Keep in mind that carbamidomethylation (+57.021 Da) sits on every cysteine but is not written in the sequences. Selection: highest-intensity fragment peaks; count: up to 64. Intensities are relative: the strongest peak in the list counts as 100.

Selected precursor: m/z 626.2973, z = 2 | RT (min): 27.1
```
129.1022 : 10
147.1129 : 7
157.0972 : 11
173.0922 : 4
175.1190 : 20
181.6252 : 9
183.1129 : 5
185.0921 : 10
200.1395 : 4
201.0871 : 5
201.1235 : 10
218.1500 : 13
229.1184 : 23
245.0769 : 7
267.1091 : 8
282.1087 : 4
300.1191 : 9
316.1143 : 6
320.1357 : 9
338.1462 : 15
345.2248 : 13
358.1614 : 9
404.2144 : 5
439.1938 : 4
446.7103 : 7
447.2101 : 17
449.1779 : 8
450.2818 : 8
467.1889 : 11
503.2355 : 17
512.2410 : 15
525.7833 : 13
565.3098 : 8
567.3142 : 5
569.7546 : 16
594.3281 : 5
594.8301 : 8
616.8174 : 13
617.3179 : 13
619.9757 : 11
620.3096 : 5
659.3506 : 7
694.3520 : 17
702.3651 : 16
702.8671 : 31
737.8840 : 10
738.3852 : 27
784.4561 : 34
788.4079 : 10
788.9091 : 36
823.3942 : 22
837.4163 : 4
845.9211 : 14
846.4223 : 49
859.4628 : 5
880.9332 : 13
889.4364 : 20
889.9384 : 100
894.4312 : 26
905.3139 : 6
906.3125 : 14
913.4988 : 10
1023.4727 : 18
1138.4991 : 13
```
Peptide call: LDEAEEDFKR
Assignment confidence: 0.99
Modified residues: none; Chemical formula: C53H82N14O21; Precursor error: +1.7 ppm; Backbone bonds with an ion: 8 of 9; Observed mass: 1250.580 Da; Residues whose order the peaks leave open: F8-K9
Peaks accounted for: 175.1190 is y1, 450.2818 is y3, 565.3098 is y4, 694.3520 is y5, 823.3942 is y6, 894.4312 is y7, 1023.4727 is y8, 512.2410 is y8(2+), 1138.4991 is y9, 569.7546 is y9(2+), 229.1184 is b2, 358.1614 is b3, 503.2355 is y8-18(2+), 201.1235 is a2, 316.1143 is internal DEA
Looks chimeric with: EAHEPLAVADAK [z=2] - 147.1129 is y1, 201.0871 is b2, 218.1500 is y2, 338.1462 is b3, 404.2144 is y4, 467.1889 is b4, 784.4561 is y8, 913.4988 is y9

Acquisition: In terms of species, the sample is from Cricetulus griseus. Recorded for this sample: strain: CHO-K1GS (non-antibody producing); material: cell pellet; medium: CD FortiCHO with 4 mM L-glutamine; treatment: cycloheximide before harvest; dose: 100 µg/ml for 5 min; time: 96 h (exponential phase). The digest was prepared with trypsin. Instrument: Orbitrap Eclipse (fragmentation by HCD).